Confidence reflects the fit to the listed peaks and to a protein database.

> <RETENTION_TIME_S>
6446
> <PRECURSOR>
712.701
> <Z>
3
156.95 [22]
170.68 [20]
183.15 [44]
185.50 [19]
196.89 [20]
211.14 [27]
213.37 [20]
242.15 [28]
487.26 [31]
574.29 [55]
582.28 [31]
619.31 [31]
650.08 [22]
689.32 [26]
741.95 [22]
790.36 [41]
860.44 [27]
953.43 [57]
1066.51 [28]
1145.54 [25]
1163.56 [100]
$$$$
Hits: {"IAESFALQIPLYTDSPNEK": 0.99}
Theoretical neutral mass: 2135.0787 Da; Explained intensity: 79%; Bonds covered: 9 of 18; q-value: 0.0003; Organism: Ramazzottius varieornatus; Neutral mass: 2135.081 Da
Assignments: 487.26 = y4; 574.29 = y5; 689.32 = y6; 790.36 = y7; 953.43 = y8; 1066.51 = y9; 1163.56 = y10; 582.28 = y10 2+; 619.31 = b6; 860.44 = b8; 1145.54 = y10-H2O; 183.15 = int IP-CO; 211.14 = int IP; 242.15 = int LQ

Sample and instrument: Species listed for the study: Ramazzottius varieornatus and Hypsibius exemplaris. Sample details: material: storage cells; treatment: starved 48 h. Enzymatic digestion was performed using trypsin. Fragmentation by HCD; spectra measured on Orbitrap Exploris 480.